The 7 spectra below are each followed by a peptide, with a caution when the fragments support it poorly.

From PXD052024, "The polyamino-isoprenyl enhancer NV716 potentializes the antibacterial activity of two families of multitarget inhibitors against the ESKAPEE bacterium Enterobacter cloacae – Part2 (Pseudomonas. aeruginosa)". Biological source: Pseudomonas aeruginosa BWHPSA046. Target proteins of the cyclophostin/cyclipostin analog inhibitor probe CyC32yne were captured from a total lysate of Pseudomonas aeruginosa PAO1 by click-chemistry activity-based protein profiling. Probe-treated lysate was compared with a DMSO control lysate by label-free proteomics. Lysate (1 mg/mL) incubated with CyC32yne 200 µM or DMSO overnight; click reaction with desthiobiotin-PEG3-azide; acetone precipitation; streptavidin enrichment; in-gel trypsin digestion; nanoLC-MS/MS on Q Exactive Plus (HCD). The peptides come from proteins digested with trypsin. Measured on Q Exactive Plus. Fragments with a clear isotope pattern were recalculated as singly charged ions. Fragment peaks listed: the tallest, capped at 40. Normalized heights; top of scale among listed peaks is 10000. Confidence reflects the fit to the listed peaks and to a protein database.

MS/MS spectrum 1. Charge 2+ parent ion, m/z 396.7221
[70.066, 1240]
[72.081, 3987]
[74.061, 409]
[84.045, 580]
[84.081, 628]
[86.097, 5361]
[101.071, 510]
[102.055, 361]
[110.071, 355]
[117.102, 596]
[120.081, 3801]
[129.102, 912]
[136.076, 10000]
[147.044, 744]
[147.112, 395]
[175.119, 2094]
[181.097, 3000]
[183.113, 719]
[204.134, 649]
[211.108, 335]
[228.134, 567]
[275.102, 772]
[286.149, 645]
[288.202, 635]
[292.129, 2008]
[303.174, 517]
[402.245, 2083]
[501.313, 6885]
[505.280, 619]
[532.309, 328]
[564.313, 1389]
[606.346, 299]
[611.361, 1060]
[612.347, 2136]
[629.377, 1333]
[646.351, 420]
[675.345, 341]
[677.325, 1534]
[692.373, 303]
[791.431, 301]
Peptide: VQAFAGAK via the M+1 peak
Probability correct: 35%
Alternative assignments: YLNAVGR [5%]
Explained peaks for the leading candidate: y1 = 147.112, y6 = 564.313, y7 = 692.373, b2 = 228.134, y1-18 = 129.102, y7-17 = 675.345, b2-17 = 211.108, immonium V = 72.081, immonium Q-17 = 84.045, immonium K-17 = 84.081, immonium Q = 101.071, immonium F = 120.081

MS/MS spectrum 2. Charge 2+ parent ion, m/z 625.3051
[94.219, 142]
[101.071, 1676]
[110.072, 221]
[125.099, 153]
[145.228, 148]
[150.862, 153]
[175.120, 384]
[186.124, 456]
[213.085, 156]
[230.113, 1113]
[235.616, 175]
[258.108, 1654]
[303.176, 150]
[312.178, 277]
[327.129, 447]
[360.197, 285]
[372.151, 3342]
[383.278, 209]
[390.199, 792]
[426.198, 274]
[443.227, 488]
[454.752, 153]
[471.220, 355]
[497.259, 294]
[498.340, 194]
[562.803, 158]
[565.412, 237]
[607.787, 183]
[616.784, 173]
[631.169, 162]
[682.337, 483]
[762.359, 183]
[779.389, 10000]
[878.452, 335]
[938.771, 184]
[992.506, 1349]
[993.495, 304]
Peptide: AE[+57.0215]NVPGQHGQR
Probability correct: 45%
Alternative assignments: [+57.0215]-AENVPGQHGQR [30%]
Explained peaks for the leading candidate: y1 = 175.120, y2 = 303.176, y3 = 360.197, y4 = 497.259, y6 = 682.337, y7 = 779.389, y7(2+) = 390.199, y8 = 878.452, y9 = 992.506, b2 = 258.108, b3 = 372.151, b4 = 471.220, y7-17 = 762.359, a2 = 230.113, a4 = 443.227, p-17(2+) = 616.784, immonium Q = 101.071, immonium H = 110.072

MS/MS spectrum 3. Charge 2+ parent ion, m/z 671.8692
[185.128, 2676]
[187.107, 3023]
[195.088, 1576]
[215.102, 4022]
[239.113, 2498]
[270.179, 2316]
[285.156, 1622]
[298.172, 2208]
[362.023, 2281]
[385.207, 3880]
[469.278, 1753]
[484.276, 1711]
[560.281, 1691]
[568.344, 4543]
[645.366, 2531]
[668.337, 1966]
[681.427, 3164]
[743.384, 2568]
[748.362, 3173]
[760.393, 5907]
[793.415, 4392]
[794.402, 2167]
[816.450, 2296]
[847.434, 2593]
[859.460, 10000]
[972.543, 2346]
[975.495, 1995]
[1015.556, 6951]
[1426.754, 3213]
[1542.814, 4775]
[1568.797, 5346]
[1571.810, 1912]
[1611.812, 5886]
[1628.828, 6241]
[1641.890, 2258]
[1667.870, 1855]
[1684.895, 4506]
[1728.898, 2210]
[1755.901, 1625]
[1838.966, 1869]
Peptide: DVLGVVDGK[+43.0058]EIR
Probability correct: 90%
Explained peaks: y5 = 645.366, y6 = 760.393, y7 = 859.460, y9 = 1015.556, b2 = 215.102, b4 = 385.207, b5 = 484.276, a2 = 187.107, VLG internal = 270.179

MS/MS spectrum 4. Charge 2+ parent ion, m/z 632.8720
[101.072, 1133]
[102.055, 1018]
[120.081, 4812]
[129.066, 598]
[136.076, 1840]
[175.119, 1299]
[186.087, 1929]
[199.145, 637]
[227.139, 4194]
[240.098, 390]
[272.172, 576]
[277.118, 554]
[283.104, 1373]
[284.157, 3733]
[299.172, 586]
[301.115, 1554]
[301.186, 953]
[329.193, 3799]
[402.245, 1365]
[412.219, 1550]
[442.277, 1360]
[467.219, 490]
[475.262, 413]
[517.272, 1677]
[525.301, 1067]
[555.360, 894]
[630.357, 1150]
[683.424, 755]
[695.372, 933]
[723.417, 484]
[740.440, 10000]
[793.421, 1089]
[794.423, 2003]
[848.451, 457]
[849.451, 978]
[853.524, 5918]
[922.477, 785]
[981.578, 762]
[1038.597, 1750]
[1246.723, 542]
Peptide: [+27.9949]-VVGQLGQILGPR
Probability correct: 85%
Explained peaks: y1 = 175.119, y2 = 272.172, y3 = 329.193, y4 = 442.277, y5 = 555.360, y6 = 683.424, y7 = 740.440, y8 = 853.524, y9 = 981.578, y10 = 1038.597, b2 = 227.139, b3 = 284.157, b4 = 412.219, b5 = 525.301, y7-17 = 723.417, a2 = 199.145, GQ internal = 186.087, GQL internal = 299.172, immonium Q = 101.072

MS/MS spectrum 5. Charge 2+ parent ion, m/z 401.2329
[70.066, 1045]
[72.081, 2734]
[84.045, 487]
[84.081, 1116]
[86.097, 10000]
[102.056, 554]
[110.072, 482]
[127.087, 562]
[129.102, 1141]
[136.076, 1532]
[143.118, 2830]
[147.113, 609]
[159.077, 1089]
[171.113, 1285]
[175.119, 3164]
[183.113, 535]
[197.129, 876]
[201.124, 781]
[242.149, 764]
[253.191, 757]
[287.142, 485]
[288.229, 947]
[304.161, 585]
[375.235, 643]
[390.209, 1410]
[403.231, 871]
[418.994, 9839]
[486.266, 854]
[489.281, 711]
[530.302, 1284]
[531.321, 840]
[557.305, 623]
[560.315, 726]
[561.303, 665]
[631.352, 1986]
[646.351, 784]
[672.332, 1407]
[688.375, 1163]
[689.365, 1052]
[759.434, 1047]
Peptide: LGAAVGASR
Probability correct: 90%
Explained peaks: y1 = 175.119, y4 = 390.209, y5 = 489.281, y6 = 560.315, y7 = 631.352, y8 = 688.375, b2 = 171.113, b3 = 242.149, a2 = 143.118, AS internal = 159.077, immonium V = 72.081, immonium L/I = 86.097

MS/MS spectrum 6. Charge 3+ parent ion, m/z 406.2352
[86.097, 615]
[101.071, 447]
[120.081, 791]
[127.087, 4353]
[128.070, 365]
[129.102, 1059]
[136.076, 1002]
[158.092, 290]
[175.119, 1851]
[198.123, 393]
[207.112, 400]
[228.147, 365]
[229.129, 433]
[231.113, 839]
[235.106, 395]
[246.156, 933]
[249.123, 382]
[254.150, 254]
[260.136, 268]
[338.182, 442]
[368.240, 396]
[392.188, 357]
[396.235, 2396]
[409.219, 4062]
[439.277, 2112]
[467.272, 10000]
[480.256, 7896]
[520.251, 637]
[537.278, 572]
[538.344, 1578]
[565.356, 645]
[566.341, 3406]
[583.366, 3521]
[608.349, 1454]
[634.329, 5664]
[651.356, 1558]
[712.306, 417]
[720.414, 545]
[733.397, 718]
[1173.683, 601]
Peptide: RAPAAVK[+43.0058]AYAR
Probability correct: 90%
Explained peaks: y1 = 175.119, y2 = 246.156, y3 = 409.219, y4 = 480.256, y5 = 651.356, b2 = 228.147, b4 = 396.235, b5 = 467.272, b6 = 566.341, y1-17 = 158.092, y2-17 = 229.129, y3-17 = 392.188, y5-17 = 634.329, y6-17 = 733.397, b7-17 = 720.414, a4 = 368.240, a5 = 439.277, a6 = 538.344, AY-28 internal = 207.112, AY internal = 235.106, immonium Y = 136.076

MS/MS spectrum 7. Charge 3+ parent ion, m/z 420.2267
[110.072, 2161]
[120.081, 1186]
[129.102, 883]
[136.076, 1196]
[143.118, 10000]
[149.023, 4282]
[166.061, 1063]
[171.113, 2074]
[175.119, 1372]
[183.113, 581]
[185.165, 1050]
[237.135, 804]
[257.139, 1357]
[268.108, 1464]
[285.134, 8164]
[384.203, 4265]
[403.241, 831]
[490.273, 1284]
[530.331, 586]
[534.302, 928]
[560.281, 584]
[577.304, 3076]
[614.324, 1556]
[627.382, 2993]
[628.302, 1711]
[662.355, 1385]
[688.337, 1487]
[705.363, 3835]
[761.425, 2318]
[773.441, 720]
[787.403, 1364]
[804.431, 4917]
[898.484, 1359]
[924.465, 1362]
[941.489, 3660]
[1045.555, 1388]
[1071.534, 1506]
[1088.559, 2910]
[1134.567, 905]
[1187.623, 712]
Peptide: AVFHVQSSGK[+43.0058]R
Probability correct: 85%
Explained peaks: y1 = 175.119, y3 = 403.241, y4 = 490.273, y5 = 577.304, y6 = 705.363, y7 = 804.431, y8 = 941.489, y9 = 1088.559, y10 = 1187.623, b2 = 171.113, y5-17 = 560.281, y6-17 = 688.337, y7-17 = 787.403, y8-17 = 924.465, y9-17 = 1071.534, a2 = 143.118, HV internal = 237.135, FH-28 internal = 257.139, FH internal = 285.134, VFH internal = 384.203, immonium H = 110.072, immonium F = 120.081